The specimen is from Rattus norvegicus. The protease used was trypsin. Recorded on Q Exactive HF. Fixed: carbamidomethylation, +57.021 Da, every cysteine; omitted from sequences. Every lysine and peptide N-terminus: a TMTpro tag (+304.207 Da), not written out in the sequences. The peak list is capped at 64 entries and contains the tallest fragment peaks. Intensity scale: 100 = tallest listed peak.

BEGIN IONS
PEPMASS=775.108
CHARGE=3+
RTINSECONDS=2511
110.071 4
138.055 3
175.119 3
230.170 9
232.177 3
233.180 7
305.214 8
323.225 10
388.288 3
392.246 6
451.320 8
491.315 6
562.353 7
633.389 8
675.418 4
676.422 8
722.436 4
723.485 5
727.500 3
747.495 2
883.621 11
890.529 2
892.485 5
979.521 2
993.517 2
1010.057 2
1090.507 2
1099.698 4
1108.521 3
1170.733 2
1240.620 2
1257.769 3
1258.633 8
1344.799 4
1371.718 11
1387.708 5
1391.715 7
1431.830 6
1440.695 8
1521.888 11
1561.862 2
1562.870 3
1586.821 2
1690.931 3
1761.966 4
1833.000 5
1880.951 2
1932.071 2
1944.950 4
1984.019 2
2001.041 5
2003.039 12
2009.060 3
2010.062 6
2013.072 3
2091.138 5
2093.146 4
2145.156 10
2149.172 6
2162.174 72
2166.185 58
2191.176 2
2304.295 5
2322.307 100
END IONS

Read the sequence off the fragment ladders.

Taking the precursor at m/z 775.108 with its charge of 3+, we get a neutral mass of 2322.302 Da.

Stepping through the y ions from the C-terminus, beginning from water plus a proton (19.018):
y1 451.320: +432.302 = K(+304.21)
y2 883.621: +432.301 = K(+304.21)
y4 1099.698: +216.077 = a gap that could be D + T, or E + S
y5 1170.733: +71.035 = A
y6 1257.769: +87.036 = S
y7 1344.799: +87.030 = S
y8 1431.830: +87.031 = S
y9 1562.870: +131.040 = M
y10 1690.931: +128.061 = Q
y11 1761.966: +71.035 = A
y12 1833.000: +71.034 = A
y13 1932.071: +99.071 = V
From the last y ion up to MH+: 391.24 = S with the terminal +304.21

b-ion series, N-terminus onward, starting at 1.007 (a proton):
b1 392.246: +391.239 = S with the terminal +304.21
b2 491.315: +99.069 = V
b3 562.353: +71.038 = A
b4 633.389: +71.036 = A
b6 892.485: +259.096 = a gap that could be C(+57.02) + V, or M + Q
b7 979.521: +87.036 = S
b? 1440.695: +461.174 = a gap that this step does not resolve
The whole peptide (MH+ - H2O) lies 864.60 above the last b ion, matching a mass that would fit K(+304.21) + K(+304.21)

Combined: SVAAQMSSSA[216.077 Da]KK. These steps give only the mass of each gap.

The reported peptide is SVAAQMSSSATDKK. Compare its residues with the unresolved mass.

216.077 = TD (calculated 216.075)
Its calculated mass is 2322.303 Da, and the precursor gives 2322.302.

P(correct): 99%
Ion assignments: 305.214 -> whole tag, 392.246 -> b1, 451.320 -> y1, 491.315 -> b2, 562.353 -> b3, 633.389 -> b4, 883.621 -> y2, 892.485 -> b6, 979.521 -> b7, 1099.698 -> y4, 1170.733 -> y5, 1257.769 -> y6, 1344.799 -> y7, 1431.830 -> y8, 1440.695 -> b12, 1562.870 -> y9, 1690.931 -> y10, 1761.966 -> y11, 1833.000 -> y12, 1932.071 -> y13